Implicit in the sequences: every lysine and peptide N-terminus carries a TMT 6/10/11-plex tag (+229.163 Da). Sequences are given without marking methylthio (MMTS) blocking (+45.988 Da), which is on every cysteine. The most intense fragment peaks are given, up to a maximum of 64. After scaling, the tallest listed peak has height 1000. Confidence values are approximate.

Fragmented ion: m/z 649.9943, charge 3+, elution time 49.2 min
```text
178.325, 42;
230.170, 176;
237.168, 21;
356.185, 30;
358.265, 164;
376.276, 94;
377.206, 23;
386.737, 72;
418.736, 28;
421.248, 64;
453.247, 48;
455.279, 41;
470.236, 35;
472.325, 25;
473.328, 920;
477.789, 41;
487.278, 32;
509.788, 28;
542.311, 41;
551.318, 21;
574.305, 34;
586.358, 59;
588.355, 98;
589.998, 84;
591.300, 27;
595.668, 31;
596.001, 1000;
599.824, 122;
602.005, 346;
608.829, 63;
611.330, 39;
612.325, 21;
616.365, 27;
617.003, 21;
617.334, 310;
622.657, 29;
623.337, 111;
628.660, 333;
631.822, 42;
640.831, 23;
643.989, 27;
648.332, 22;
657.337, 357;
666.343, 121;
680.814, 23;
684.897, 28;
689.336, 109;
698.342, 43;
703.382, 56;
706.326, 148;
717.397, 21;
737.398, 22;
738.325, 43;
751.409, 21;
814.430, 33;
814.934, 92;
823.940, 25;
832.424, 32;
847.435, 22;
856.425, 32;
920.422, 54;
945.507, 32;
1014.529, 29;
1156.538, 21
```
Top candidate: M[Oxidation]VGFRS[Phospho]LEDDPK - 99%
Mods: oxidation on M1 and phosphorylation on S6
Molecular formula: C76[13C]8H137N18[15N]2O28PS
Precursor error: +1.6 ppm
Matched intensity: 44%
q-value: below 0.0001
Protein match: Nebulin (Neb, A0A571BF58)
Residues: 2070-2081
Taxon: Mus musculus
Residues the ladder does not order: V2-R5
Annotation: {"230.170": "cleaved tag", "237.168": "y2++", "358.265": "y1-H2O+", "376.276": "y1+", "377.206": "b1+", "418.736": "b5++", "453.247": "b6-H3PO4++", "473.328": "y2+", "509.788": "b7-H3PO4++", "574.305": "b8-H3PO4++", "588.355": "y3+", "616.365": "b4-CH4SO+", "617.334": "p-H3PO4+++", "628.660": "p-CH4SO+++", "631.822": "b9-H3PO4++", "643.989": "p-H2O+++", "680.814": "b9++", "689.336": "b10-H3PO4++", "703.382": "y4+", "737.398": "y11-H3PO4++", "738.325": "b10++", "832.424": "y5+", "945.507": "y6+", "1014.529": "y7-H3PO4+"}

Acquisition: Biological source: Mus musculus. The sample: strain: C57BL/6J; material: quadriceps muscle; extract: TiO2 phosphopeptide enrichment (acetyl-lysine flow-through); sex: male; mixed groups: young, aged, aged + Corylin, pooled reference. Cleavage enzyme: trypsin. Mass spectrometer: Orbitrap Fusion Lumos.